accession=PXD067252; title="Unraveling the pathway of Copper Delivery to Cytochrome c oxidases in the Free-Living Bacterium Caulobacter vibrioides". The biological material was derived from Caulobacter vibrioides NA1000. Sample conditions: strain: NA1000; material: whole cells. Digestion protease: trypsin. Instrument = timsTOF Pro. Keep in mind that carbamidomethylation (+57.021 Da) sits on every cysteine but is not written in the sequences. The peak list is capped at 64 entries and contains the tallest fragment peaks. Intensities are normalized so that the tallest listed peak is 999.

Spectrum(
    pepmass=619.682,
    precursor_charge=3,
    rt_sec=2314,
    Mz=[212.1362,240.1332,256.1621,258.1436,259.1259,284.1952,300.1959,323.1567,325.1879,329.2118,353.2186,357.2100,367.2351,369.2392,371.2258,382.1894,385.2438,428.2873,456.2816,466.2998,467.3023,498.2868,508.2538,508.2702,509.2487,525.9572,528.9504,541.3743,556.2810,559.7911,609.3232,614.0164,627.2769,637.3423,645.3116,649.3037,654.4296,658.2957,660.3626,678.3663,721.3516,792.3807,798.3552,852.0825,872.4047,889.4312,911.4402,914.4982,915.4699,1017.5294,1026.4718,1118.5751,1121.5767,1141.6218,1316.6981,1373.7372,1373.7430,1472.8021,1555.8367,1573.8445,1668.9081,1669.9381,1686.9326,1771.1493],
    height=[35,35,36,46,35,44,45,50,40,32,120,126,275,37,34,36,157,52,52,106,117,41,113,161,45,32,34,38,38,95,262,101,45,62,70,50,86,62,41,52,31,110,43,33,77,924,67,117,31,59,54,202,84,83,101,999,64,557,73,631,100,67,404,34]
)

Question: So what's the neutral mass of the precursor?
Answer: Using (m/z − 1.00728) × 3, the mass is 1856.024 Da.

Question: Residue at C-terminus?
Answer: Arginine, R.

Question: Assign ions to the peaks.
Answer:
508.2538: y(4)
645.3116: y(5)
323.1567: y(5)++
792.3807: y(6)
889.4312: y(7)
1017.5294: y(8)
1118.5751: y(9)
559.7911: y(9)++
609.3232: y(10)++
1316.6981: y(11)
1373.7372: y(12)
1472.8021: y(13)
1573.8445: y(14)
1686.9326: y(15)
284.1952: b(3)
385.2438: b(4)
872.4047: y(7)-NH3
678.3663: y(12)-H2O++
1555.8367: y(14)-H2O
1668.9081: y(15)-H2O
367.2351: b(4)-H2O
466.2998: b(5)-H2O
614.0164: p-NH3+++
240.1332: internal-TVG-H2O
258.1436: internal-TVG
382.1894: internal-PFH
428.2873: internal-VVTK
658.2957: internal-PFHFE

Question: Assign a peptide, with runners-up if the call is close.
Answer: GILTVGVVTKPFHFEGR, 0.99

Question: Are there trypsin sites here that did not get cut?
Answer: No site was missed.

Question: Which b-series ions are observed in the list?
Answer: b3 and b4.